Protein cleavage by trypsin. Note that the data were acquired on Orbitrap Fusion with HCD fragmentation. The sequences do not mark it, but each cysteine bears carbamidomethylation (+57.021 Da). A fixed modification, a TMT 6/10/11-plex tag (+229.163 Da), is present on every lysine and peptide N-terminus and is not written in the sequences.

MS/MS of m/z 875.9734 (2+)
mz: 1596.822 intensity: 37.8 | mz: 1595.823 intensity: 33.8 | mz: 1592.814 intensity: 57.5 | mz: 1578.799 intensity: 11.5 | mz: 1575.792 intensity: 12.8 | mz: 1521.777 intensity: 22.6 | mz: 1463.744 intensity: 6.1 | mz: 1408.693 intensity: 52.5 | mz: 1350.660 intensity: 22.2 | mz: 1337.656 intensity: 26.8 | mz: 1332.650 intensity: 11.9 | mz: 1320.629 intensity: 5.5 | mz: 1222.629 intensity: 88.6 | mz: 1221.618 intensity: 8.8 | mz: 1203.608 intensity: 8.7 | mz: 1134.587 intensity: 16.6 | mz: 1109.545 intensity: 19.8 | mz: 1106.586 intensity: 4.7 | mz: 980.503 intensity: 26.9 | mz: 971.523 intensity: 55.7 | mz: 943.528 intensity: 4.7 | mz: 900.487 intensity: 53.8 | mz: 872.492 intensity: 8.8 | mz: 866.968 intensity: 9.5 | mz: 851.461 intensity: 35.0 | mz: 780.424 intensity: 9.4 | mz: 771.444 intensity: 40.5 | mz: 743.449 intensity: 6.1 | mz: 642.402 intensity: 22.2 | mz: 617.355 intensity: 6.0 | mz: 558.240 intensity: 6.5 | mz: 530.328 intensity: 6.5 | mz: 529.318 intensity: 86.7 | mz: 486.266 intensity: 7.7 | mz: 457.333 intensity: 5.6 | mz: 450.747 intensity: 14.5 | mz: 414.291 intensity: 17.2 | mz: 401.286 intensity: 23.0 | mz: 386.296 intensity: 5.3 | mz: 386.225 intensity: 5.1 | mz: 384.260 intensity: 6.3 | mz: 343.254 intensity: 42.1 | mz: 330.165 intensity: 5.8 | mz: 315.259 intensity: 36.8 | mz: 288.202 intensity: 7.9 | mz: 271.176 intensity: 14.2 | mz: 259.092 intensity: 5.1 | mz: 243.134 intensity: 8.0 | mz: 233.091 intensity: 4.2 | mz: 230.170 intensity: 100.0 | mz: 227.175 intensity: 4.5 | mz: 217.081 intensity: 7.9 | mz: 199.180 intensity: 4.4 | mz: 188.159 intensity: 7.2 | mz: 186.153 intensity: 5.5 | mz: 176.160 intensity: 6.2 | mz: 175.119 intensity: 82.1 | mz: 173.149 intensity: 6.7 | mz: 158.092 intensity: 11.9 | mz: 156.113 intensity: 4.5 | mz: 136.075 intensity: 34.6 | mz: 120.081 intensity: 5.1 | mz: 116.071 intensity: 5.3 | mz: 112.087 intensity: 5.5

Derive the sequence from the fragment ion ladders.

The precursor's neutral mass is 1749.932 Da, given m/z 875.9734 and charge 2+.

y ladder as read from the C-terminus, with water plus a proton (19.018) as the base:
y1 175.119: +156.101 = R
y2 288.202: +113.083 = L/I
y3 401.286: +113.084 = L/I
y4 530.328: +129.042 = E
y5 617.355: +87.027 = S
y6 780.424: +163.069 = Y
y7 851.461: +71.037 = A
y8 980.503: +129.042 = E
y9 1109.545: +129.042 = E
y10 1222.629: +113.084 = L/I
y11 1337.656: +115.027 = D
y12 1408.693: +71.037 = A
Going from the last y ion to the whole peptide (MH+): 342.25 = L/I with the terminal +229.16

Reading from the N-terminal end, the b series starts at a proton (1.007):
b1 343.254: +342.247 = L/I with the terminal +229.16
b2 414.291: +71.037 = A
b3 529.318: +115.027 = D
b4 642.402: +113.084 = L/I
b5 771.444: +129.042 = E
b6 900.487: +129.043 = E
b7 971.523: +71.036 = A
b8 1134.587: +163.064 = Y
b9 1221.618: +87.031 = S
b10 1350.660: +129.042 = E
b11 1463.744: +113.084 = L/I
Last b ion to MH+ minus water: 269.18 = a gap that could be L/I + R

Calculated mass 1749.935 Da; matched peptide LADLEEAYSELLR. Note that the steps do not separate L from I.

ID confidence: 99%
Ion assignments:
imm. R-NH3: 112.087
imm. Y: 136.075
y1-NH3: 158.092
y1: 175.119
internal-LL-CO: 199.180
internal-SE: 217.081
internal-LL: 227.175
intact tag: 230.170
internal-LE: 243.134
internal-EE: 259.092
y2-NH3: 271.176
y2: 288.202
a1: 315.259
internal-SEL: 330.165
b1: 343.254
y3-NH3: 384.260
a2: 386.296
y3: 401.286
b2: 414.291
b3: 529.318
y4: 530.328
y5: 617.355
b4: 642.402
a5: 743.449
b5: 771.444
y6: 780.424
y7: 851.461
parent-H2O^2+: 866.968
a6: 872.492
b6: 900.487
a7: 943.528
b7: 971.523
y8: 980.503
a8: 1106.586
y9: 1109.545
b8: 1134.587
b9-H2O: 1203.608
b9: 1221.618
y10: 1222.629
y11-NH3: 1320.629
b10-H2O: 1332.650
y11: 1337.656
b10: 1350.660
y12: 1408.693
b11: 1463.744